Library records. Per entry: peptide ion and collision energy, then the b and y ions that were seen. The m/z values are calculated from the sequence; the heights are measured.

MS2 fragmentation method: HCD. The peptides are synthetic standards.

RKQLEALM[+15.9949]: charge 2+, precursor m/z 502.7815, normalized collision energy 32
166.053/999 = y(1),
263.677/10 = b(4)++,
279.137/250 = y(2),
285.203/60 = b(2),
328.198/20 = b(5)++,
350.174/30 = y(3),
363.716/120 = b(6)++,
413.262/50 = b(3),
420.259/90 = b(7)++,
526.346/70 = b(4),
655.389/270 = b(5),
726.426/370 = b(6),
839.510/350 = b(7)

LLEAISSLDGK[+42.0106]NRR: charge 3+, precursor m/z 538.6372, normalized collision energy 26
227.175/90 = b(2),
336.699/50 = y(5)++,
356.218/20 = b(3),
427.255/20 = b(4),
494.270/20 = y(8)++,
537.786/150 = y(9)++,
594.328/130 = y(10)++,
629.847/290 = y(11)++,
672.390/30 = y(5),
694.368/999 = y(12)++,
750.910/190 = y(13)++

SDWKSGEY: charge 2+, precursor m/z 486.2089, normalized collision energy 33
182.081/999 = y(1),
203.066/450 = b(2),
302.640/80 = b(5)++,
311.124/210 = y(2),
331.151/40 = b(6)++,
385.179/40 = y(6)++,
389.146/60 = b(3),
395.672/50 = b(7)++,
455.177/40 = y(4),
517.241/50 = b(4),
583.272/659 = y(5),
604.273/250 = b(5),
661.294/310 = b(6),
769.352/589 = y(6),
790.337/140 = b(7),
884.378/90 = y(7)

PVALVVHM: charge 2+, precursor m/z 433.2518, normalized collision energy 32
150.058/30 = y(1),
197.128/290 = b(2),
268.166/190 = b(3),
287.117/999 = y(2),
381.250/160 = b(4),
386.186/250 = y(3),
480.318/130 = b(5),
485.254/80 = y(4),
579.386/50 = b(6),
598.338/80 = y(5),
669.375/270 = y(6),
768.444/140 = y(7)

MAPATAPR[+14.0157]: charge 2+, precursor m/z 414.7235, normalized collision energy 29
189.135/60 = y(1),
203.085/100 = b(2),
286.187/70 = y(2),
300.138/10 = b(3),
313.685/999 = y(6)++,
349.203/20 = y(7)++,
357.224/100 = y(3),
458.272/709 = y(4),
529.309/599 = y(5),
626.362/509 = y(6),
697.399/50 = y(7)

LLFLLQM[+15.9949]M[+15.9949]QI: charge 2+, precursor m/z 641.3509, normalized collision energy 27
132.102/250 = y(1),
227.175/889 = b(2),
374.244/999 = b(3),
407.196/180 = y(3),
487.328/480 = b(4),
554.231/240 = y(4),
600.412/160 = b(5),
682.290/210 = y(5),
795.374/270 = y(6)

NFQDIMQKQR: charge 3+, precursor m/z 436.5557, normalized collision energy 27
175.119/326 = y(1),
216.140/61 = y(3)++,
262.119/204 = b(2),
280.169/204 = y(4)++,
303.178/285 = y(2),
345.689/428 = y(5)++,
402.231/367 = y(6)++,
431.272/265 = y(3),
459.745/999 = y(7)++,
523.774/714 = y(8)++,
559.331/326 = y(4),
597.308/428 = y(9)++,
690.372/326 = y(5),
803.456/82 = y(6),
918.483/102 = y(7)

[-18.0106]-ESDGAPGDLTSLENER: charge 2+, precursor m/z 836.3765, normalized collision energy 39
175.119/569 = y(1),
199.071/500 = b(2),
304.162/97 = y(2),
314.098/361 = b(3),
371.120/999 = b(4),
418.204/375 = y(3),
442.157/42 = b(5),
547.247/250 = y(4),
615.802/55 = y(11)++,
660.331/208 = y(5),
747.363/624 = y(6),
848.411/763 = y(7),
961.495/500 = y(8),
1076.522/194 = y(9),
1133.543/500 = y(10),
1230.596/805 = y(11)

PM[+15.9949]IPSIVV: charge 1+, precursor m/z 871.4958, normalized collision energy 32
217.155/30 = y(2),
245.095/999 = b(2),
330.239/20 = y(3),
358.180/889 = b(3),
455.232/20 = b(4),
514.324/509 = y(5),
542.264/150 = b(5),
655.348/200 = b(6),
754.417/140 = b(7)

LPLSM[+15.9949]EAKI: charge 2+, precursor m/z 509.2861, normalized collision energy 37
132.102/260 = y(1),
211.144/999 = b(2),
260.197/629 = y(2),
324.228/60 = b(3),
331.234/390 = y(3),
347.676/10 = y(6)++,
404.218/20 = y(7)++,
411.260/40 = b(4),
443.739/130 = b(8)++,
452.744/809 = y(8)++,
460.277/150 = y(4),
558.296/50 = b(5),
607.312/120 = y(5),
687.338/80 = b(6),
694.344/859 = y(6),
758.375/30 = b(7),
807.428/490 = y(7),
886.470/30 = b(8),
904.481/230 = y(8)

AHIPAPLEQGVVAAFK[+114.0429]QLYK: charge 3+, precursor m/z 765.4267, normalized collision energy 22
147.113/30 = y(1),
209.103/180 = b(2),
310.176/40 = y(2),
322.187/500 = b(3),
423.260/10 = y(3),
479.261/10 = b(9)++,
490.277/20 = b(5),
506.285/20 = y(7)++,
507.772/50 = b(10)++,
541.803/30 = y(8)++,
551.319/10 = y(4),
557.306/90 = b(11)++,
591.338/30 = y(9)++,
606.840/70 = b(12)++,
642.359/60 = b(13)++,
669.382/20 = y(11)++,
677.878/70 = b(14)++,
751.412/20 = b(15)++,
793.457/30 = y(5),
829.457/20 = b(8),
872.481/20 = b(16)++,
903.001/50 = y(15)++,
936.510/20 = b(17)++,
940.525/60 = y(6),
987.046/999 = y(17)++,
993.052/60 = b(18)++,
1011.562/70 = y(7),
1014.537/30 = b(10),
1043.588/170 = y(18)++,
1074.584/40 = b(19)++,
1082.599/80 = y(8),
1113.605/40 = b(11),
1181.668/70 = y(9),
1212.674/30 = b(12)